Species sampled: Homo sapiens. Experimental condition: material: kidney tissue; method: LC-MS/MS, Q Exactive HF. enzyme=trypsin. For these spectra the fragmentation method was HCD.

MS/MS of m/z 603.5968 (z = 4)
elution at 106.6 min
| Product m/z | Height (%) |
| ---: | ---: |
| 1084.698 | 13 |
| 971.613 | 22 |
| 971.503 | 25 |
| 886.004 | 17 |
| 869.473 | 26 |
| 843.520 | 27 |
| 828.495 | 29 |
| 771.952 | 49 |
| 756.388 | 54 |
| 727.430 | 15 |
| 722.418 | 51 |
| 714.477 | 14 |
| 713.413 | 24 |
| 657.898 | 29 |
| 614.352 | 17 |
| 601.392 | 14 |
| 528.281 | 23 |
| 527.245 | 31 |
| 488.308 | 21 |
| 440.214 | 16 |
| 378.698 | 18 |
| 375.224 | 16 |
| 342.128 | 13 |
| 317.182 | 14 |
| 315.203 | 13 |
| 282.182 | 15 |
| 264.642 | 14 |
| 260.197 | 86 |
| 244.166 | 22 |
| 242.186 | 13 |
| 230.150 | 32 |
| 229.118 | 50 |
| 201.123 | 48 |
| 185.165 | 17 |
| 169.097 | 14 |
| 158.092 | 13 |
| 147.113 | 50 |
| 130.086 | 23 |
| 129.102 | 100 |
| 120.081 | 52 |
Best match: TKSPNLDLVETEIKELILDIK
Confidence in the match: 99%
Molecular formula: C108H187N25O36; Precursor mass error: +0.4 ppm; Intensity explained: 78%; Protein match: Rab3 GTPase-activating protein non-catalytic subunit (RAB3GAP2, Q9H2M9); Organism: Homo sapiens; Neutral mass: 2410.358 Da; Order not shown by the fragments: T1-K2, P4-N5, T11-E12
Fragment assignments: y1-H2O (129.10) | y1-NH3 (130.09) | y1 (147.11) | LD-CO internal (201.12) | LD internal (229.12) | b2 (230.15) | y2-H2O (242.19) | y2 (260.20) | b5²⁺ (264.64) | b3 (317.18) | y3 (375.22) | b7²⁺ (378.70) | PNLD internal (440.21) | y4 (488.31) | b5 (528.28) | y5 (601.39) | y11²⁺ (657.90) | y12-H2O²⁺ (713.41) | y6 (714.48) | y12²⁺ (722.42) | b7 (756.39) | y13²⁺ (771.95) | y14²⁺ (828.50) | y7 (843.52) | b8 (869.47) | y15²⁺ (886.00) | y8 (971.61) | y9 (1084.70)